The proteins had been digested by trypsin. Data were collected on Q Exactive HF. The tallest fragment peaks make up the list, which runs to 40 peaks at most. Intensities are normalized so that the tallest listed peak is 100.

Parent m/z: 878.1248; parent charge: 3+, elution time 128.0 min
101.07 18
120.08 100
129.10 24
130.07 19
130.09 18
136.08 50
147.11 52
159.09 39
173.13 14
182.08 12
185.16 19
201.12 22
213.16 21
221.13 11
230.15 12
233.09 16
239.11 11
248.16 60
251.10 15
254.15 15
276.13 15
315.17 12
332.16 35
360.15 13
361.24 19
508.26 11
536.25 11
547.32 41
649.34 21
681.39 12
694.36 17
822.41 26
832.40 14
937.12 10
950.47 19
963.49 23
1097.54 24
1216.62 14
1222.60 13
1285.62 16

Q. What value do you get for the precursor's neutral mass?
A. 2631.353 Da, obtained as 3 × (m/z − 1.00728).

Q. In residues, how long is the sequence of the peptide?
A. The peptide has 23 residues.

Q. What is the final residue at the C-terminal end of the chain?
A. Residue: lysine (K).

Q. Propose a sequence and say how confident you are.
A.
#1 YSVWIGGSILASLSTFQQM(ox)WITK [99%]

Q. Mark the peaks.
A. immonium Q = 101.07, immonium F = 120.08, y1-H2O = 129.10, y1-NH3 = 130.09, immonium Y = 136.08, y1 = 147.11, immonium W = 159.09, int(SI-CO) = 173.13, int(SI) = 201.12, y2-H2O = 230.15, b2-H2O = 233.09, y2 = 248.16, b2 = 251.10, int(FQ) = 276.13, int(IGGS) = 315.17, b3-H2O = 332.16, y3 = 361.24, a4 = 508.26, b4 = 536.25, y4 = 547.32, b5 = 649.34, y5 = 694.36, y6 = 822.41, b8-H2O = 832.40, y7 = 950.47, b9 = 963.49, y8 = 1097.54, b12-H2O = 1216.62, y10 = 1285.62

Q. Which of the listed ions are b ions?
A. b2, b4, b5 and b9.